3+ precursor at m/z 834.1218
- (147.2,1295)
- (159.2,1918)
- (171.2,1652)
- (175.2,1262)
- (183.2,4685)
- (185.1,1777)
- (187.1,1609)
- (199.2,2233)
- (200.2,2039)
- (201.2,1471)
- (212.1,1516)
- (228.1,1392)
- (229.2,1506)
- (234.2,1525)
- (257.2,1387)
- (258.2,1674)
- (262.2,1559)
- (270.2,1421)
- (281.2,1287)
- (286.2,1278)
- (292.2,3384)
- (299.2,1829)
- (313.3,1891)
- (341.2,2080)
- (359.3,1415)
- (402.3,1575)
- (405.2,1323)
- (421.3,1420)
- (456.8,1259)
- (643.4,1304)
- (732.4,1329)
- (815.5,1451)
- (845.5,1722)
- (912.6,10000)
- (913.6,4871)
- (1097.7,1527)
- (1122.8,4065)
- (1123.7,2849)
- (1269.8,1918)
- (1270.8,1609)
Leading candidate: IAQQYQLIYQEPIPTAQLVQR
Certainty: 99%
Modified residues: none; Molecular formula: C114H182N30O33; Precursor mass error: -2.0 ppm; Intensity explained: 46%; Bond coverage: 11 of 20; Neutral mass: 2499.344 Da
Assignments: 175.2 is y1, 402.3 is y3, 258.2 is y4++, 643.4 is y5, 815.5 is y7, 912.6 is y8, 456.8 is y8++, 1122.8 is y10, 185.1 is b2, 313.3 is b3, 732.4 is b6, 845.5 is b7, 286.2 is y2-NH3, 913.6 is y8 M+1, 1123.7 is y10 M+1

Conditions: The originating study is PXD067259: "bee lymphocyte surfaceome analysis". Sample from Apis mellifera. Conditions of this sample: material: hemocytes; extract: cell-surface tryptic shaving peptides. Digestion: trypsin. The instrument in this experiment was Orbitrap Exploris 240; ions were fragmented by HCD. Fragment masses are of low resolution, good to about 0.5 m/z.